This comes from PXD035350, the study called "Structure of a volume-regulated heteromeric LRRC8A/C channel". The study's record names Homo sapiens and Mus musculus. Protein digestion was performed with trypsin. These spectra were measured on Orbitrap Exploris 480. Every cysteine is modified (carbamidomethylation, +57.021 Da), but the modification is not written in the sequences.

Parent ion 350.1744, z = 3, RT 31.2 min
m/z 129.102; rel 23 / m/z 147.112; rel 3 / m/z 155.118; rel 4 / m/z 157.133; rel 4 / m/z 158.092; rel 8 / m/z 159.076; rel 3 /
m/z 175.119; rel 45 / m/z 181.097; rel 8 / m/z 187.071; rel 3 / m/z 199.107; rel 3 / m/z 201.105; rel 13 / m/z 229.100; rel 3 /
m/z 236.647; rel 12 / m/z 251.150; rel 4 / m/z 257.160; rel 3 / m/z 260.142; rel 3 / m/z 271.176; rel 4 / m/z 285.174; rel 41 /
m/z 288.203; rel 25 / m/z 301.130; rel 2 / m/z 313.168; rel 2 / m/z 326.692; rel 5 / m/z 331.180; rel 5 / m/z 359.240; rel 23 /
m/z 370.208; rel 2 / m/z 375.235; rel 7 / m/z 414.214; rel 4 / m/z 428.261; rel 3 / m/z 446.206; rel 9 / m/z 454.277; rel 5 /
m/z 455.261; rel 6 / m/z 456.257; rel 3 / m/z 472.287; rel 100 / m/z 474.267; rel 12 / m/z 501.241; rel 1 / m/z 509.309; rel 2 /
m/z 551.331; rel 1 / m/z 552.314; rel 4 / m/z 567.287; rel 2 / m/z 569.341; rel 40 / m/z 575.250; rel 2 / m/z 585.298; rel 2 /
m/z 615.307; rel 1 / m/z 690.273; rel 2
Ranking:
- KMADEDALR 99%
Molecular formula: C42H73N13O16S; Calculated monoisotopic mass: 1047.5019 Da; Error: -0.5 ppm; Share of listed intensity explained: 31%; Backbone bonds with an ion: 7 of 8; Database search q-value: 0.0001; Residues whose order the peaks leave open: K1-M2
Fragment matches:
  175.119 y1
  288.203 y2
  359.240 y3
  474.267 y4
  446.206 b4
  158.092 y1-NH3
  331.180 b3
  271.176 y2-NH3
  260.142 b2
  456.257 y4-H2O
  575.250 b5
  313.168 b3-H2O
  585.298 y5-H2O
  690.273 b6